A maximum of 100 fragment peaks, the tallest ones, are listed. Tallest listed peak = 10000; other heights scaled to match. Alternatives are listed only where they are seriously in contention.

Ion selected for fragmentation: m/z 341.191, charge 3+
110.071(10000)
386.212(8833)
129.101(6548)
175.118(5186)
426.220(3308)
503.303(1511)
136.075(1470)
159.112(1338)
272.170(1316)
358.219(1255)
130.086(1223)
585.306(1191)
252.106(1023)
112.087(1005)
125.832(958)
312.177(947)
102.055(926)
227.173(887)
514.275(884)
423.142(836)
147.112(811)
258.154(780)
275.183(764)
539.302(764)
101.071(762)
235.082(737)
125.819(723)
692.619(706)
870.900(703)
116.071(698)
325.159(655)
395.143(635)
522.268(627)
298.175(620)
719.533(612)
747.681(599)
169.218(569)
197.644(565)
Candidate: RTQPLNHR (0.98)
Chemical formula: C42H72N18O12
Theoretical neutral mass: 1020.5577 Da
Intensity explained: 55%
Backbone bonds with an ion: 6 of 7
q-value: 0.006
From protein: Carbonic anhydrase 6 (CA6, P23280)
Residues: 265-272
Neutral mass: 1020.551 Da
Peak annotations: 175.118 is y1 | 312.177 is y2 | 426.220 is y3 | 539.302 is y4 | 258.154 is b2 | 386.212 is b3 | 522.268 is y4-NH3 | 358.219 is a3 | 252.106 is int NH | 101.071 is imm Q | 110.071 is imm H | 112.087 is imm R-NH3

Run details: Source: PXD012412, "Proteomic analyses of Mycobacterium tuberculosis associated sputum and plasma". The study's record names Mycobacterium tuberculosis and Homo sapiens. Sample details: extract: FASP tryptic digest. Proteolysis was carried out with trypsin. The instrument in this experiment was Q Exactive; ions were fragmented by HCD.